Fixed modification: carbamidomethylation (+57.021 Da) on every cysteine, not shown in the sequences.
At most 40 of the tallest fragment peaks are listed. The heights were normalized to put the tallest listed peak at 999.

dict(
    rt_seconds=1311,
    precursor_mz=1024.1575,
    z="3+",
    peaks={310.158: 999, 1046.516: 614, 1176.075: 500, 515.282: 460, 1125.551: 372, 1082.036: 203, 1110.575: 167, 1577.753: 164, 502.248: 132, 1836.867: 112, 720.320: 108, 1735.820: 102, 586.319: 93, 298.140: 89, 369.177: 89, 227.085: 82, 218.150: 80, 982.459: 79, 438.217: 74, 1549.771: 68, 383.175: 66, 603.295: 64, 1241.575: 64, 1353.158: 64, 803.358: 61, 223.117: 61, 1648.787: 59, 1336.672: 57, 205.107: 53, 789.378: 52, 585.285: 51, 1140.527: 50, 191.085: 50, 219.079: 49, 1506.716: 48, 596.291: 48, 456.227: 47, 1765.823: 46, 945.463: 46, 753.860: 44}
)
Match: SMFK(bio)TSAPSTEQGRPEPPTSAAAPAEAK
Match confidence: weak
Measured neutral mass: 3069.451 Da
Peak labels: y2 +AK at 218.15, y5 +PAE at 515.28, y6 +A at 586.32, y12 at 1110.58, y14 +PE at 1336.67, y21(2+) at 1046.52, y22(2+) +A at 1082.04, y23(2+) +S at 1125.55, y24(2+) +T at 1176.08, y25(2+) +K(bio) at 1353.16, b2 +SM at 219.08, b4 +FK(bio) at 720.32, y19-H2O(2+) at 945.46, b5-H2O at 803.36, a2 at 191.09, int. PAE at 298.14, int. APAE at 369.18, int. K(bio)T-H2O at 438.22, int. K(bio)T at 456.23, int. FK(bio) at 502.25, int. FK(bio)T-H2O at 585.29, int. FK(bio)T at 603.30

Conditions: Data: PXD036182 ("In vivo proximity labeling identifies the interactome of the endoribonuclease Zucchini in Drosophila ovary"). The material is from Drosophila melanogaster. Sample details: material: ovary; genotype: transgenic Zucchini-TurboID; treatment: bait: Zucchini-TurboID; extract: streptavidin-enriched biotinylated peptides. Digest: trypsin. The instrument in this experiment was Orbitrap Eclipse; ions were fragmented by HCD.